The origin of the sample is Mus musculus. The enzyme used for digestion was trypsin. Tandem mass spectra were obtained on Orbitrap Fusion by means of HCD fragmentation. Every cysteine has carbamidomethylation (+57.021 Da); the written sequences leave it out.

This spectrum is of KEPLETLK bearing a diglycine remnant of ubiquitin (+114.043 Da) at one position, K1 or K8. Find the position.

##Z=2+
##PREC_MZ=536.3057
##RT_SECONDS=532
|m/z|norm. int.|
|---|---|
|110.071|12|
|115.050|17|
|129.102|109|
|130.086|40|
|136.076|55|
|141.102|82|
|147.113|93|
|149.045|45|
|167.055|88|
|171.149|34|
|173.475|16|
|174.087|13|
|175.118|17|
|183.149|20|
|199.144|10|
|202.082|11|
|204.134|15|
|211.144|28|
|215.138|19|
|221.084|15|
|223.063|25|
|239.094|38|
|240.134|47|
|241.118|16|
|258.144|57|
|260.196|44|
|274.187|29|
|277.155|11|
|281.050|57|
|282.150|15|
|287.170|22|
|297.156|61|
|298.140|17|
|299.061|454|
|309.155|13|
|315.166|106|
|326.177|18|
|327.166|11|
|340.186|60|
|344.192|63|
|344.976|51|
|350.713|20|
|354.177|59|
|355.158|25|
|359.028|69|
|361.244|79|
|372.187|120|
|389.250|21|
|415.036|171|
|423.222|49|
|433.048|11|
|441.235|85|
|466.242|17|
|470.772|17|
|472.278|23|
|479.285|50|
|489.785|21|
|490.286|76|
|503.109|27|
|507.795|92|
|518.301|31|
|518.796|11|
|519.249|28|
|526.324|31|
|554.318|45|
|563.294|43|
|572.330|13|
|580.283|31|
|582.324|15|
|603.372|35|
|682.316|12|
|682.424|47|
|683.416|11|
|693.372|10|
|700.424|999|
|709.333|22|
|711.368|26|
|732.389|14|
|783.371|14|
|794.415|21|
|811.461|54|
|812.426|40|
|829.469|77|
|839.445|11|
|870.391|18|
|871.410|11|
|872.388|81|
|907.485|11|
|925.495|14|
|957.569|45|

The site is K1, that is, K[GG]EPLETLK. There is a fit between y1 at 147.113, b2 at 372.187 and y6 at 700.424 and K1, and none between y1 at 147.113, b2 at 372.187 and y6 at 700.424 and K8.

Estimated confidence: 99%
Peak assignments: y1 (147.113), y2 (260.196), y3 (361.244), y4 (490.286), y5 (603.372), y6 (700.424), y6 2+ (350.713), y7 (829.469), b2 (372.187), b4 (582.324), b5 (711.368), b7 (925.495), y1-H2O (129.102), y1-NH3 (130.086), y4-H2O (472.278), y7-H2O (811.461), b2-H2O (354.177), b2-NH3 (355.158), b7-H2O (907.485), a2 (344.192), PL-CO internal (183.149), PL internal (211.144), TL internal (215.138), EPL internal (340.186), PLET internal (441.235), PLETL internal (554.318)